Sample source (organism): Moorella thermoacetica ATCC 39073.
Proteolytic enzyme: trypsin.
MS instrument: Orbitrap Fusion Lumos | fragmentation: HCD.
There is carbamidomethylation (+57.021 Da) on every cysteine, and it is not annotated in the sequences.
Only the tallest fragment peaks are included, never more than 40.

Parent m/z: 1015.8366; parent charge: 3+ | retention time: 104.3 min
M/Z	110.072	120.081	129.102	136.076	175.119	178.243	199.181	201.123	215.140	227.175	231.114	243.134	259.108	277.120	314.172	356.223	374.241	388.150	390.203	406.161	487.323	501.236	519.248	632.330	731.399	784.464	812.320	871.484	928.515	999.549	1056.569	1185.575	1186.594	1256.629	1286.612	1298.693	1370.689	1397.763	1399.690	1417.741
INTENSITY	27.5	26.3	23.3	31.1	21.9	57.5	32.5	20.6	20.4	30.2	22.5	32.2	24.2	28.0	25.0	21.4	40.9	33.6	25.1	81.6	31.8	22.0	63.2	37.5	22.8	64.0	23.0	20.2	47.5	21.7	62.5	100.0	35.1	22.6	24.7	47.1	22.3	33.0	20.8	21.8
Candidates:
- ILEALGVDYIDESEVLTPADEDFHINK [60%]
Observed mass: 3044.488 Da
Peak labels:
110.072: imm. H
120.081: imm. F
129.102: y1-H2O
136.076: imm. Y
199.181: a2
227.175: b2
314.172: int LEA
356.223: b3
374.241: y3
1185.575: y10
1286.612: y11
1399.690: y12